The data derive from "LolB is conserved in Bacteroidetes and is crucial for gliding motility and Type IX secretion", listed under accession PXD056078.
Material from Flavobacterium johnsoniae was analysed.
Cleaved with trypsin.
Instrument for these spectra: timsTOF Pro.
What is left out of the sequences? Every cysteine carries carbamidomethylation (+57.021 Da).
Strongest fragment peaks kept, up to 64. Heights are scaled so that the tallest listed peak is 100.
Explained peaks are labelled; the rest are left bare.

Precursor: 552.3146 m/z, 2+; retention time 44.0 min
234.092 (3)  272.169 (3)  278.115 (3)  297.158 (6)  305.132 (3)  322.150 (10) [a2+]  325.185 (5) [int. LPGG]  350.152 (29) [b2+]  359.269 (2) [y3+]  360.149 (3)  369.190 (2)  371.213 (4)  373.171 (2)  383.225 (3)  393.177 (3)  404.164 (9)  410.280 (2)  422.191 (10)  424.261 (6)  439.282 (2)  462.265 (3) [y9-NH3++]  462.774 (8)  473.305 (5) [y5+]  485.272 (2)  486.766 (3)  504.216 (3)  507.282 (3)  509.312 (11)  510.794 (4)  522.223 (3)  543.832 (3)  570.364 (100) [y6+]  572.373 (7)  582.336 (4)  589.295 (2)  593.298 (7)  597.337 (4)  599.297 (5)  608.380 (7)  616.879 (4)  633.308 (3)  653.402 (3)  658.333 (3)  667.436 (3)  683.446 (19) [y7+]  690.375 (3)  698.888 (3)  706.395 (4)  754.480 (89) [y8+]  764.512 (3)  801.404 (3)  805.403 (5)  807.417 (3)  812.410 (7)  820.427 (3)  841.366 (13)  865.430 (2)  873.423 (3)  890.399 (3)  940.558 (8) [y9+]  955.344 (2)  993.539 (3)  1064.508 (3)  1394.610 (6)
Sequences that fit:
1. YWALPGGLVK, probability 99%
Calculated monoisotopic mass: 1102.6175 Da
Error: -2.6 ppm
Bonds covered: 6 of 9
Observed mass: 1102.615 Da